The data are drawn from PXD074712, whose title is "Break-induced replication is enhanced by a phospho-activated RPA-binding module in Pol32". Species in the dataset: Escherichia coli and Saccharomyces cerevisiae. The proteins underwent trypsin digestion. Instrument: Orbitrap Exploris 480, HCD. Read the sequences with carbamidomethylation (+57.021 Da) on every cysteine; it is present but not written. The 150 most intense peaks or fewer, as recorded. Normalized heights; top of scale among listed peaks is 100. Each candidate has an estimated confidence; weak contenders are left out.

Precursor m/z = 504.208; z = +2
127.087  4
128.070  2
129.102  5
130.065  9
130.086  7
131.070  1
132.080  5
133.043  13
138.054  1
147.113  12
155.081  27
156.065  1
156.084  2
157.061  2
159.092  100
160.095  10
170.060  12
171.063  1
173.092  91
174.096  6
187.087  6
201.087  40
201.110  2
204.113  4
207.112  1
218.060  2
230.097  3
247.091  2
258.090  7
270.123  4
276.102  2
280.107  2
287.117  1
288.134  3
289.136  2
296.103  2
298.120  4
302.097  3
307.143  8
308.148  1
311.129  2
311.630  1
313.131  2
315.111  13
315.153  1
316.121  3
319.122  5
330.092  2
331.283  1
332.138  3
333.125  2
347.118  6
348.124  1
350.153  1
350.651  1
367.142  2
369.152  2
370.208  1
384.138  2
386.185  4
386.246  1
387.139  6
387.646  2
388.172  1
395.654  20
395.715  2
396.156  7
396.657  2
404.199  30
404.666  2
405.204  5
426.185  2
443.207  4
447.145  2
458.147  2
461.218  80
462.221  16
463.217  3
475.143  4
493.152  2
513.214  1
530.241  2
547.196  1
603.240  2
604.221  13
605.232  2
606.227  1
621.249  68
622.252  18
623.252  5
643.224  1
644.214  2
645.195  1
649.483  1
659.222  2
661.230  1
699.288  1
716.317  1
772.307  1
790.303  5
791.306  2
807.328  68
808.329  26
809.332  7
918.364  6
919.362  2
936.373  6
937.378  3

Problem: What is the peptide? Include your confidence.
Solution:
#1 AEWCGPCK (prob. 0.99)

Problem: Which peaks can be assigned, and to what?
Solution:
147.11  y(1)
307.14  y(2)
404.20  y(3)
461.22  y(4)
621.25  y(5)
311.13  y(5)^2
807.33  y(6)
936.37  y(7)
201.09  b(2)
547.20  b(4)
604.22  b(5)
129.10  y(1)-18
130.09  y(1)-17
386.19  y(3)-18
443.21  y(4)-18
790.30  y(6)-17
395.65  y(6)-17^2
918.36  y(7)-18
369.15  b(3)-18
173.09  a(2)
127.09  internal GP-28
155.08  internal GP
218.06  internal CG
230.10  internal PC-28
258.09  internal PC
315.11  internal CGP
319.12  internal WC-28
347.12  internal WC
475.14  internal CGPC
133.04  immonium C(cam)
159.09  immonium W
156.08  internal GP iso1
160.10  immonium W iso1
174.10  a(2) iso1
308.15  y(2) iso1
311.63  y(5)^2 iso1
348.12  internal WC iso1
396.16  y(6)-17^2 iso1
396.66  y(6)-17^2 iso2
405.20  y(3) iso1
462.22  y(4) iso1
622.25  y(5) iso1
623.25  y(5) iso2
791.31  y(6)-17 iso1
808.33  y(6) iso1
809.33  y(6) iso2
919.36  y(7)-18 iso1
937.38  y(7) iso1